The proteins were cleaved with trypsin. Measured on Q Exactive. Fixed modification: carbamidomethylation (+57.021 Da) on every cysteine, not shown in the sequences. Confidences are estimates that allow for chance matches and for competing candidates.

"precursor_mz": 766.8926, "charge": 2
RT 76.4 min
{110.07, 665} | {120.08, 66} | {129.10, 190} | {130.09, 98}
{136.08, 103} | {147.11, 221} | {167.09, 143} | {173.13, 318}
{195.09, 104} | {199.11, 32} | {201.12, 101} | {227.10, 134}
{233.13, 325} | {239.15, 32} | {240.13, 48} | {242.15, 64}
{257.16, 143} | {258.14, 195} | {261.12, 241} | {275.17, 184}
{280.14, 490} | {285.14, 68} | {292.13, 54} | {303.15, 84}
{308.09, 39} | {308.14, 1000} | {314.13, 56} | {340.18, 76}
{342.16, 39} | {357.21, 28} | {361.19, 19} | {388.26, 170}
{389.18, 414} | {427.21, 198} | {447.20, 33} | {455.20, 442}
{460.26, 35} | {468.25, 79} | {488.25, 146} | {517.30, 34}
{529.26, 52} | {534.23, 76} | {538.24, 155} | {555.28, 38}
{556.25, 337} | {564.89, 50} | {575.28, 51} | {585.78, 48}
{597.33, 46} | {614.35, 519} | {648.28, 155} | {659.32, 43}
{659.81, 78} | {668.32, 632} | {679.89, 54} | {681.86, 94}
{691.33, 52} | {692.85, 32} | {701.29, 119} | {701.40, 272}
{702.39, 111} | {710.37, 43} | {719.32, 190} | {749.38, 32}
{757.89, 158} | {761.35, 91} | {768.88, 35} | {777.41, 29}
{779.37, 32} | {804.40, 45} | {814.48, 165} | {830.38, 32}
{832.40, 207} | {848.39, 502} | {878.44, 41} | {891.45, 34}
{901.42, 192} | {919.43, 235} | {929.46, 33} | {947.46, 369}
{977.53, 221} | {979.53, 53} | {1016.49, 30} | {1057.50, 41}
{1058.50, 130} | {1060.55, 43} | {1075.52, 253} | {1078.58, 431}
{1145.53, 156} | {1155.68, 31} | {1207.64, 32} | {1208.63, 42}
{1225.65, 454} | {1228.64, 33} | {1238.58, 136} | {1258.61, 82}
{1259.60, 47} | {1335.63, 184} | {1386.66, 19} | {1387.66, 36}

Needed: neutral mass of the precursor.
1531.771 Da, i.e. (m/z − 1.00728) × 2.

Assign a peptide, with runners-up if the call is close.
(ac)-AGHFTYLSPELQK (0.99)

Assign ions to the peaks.
imm H: 110.07
imm F: 120.08
y1-H2O: 129.10
y1-NH3: 130.09
imm Y: 136.08
y1: 147.11
internal GH-CO: 167.09
internal LS-CO: 173.13
internal GH: 195.09
internal PE-CO: 199.11
internal LS: 201.12
internal PE: 227.10
internal LQ: 242.15
y2-H2O: 257.16
y2-NH3: 258.14
y2: 275.17
a3: 280.14
internal HF: 285.14
b3: 308.14
internal SPE: 314.13
internal PEL: 340.18
internal GHF: 342.16
y3: 388.26
a4: 427.21
b4: 455.20
internal PELQ: 468.25
y4: 517.30
b5-H2O: 538.24
b5: 556.25
y5-NH3: 597.33
y5: 614.35
y11²⁺: 681.86
y12²⁺: 710.37
b6: 719.32
parent-H2O²⁺: 757.89
a7: 804.40
b7: 832.40
b8-H2O: 901.42
b8: 919.43
y8: 977.53
b9: 1016.49
y9: 1078.58
b10: 1145.53
y10-H2O: 1207.64
y10-NH3: 1208.63
y10: 1225.65
b11: 1258.61
b12: 1386.66

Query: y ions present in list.
y1, y2, y3, y4, y5, y8, y9, y10, y11 and y12.

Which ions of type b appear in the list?
b3, b4, b5, b6, b7, b8, b9, b10, b11 and b12.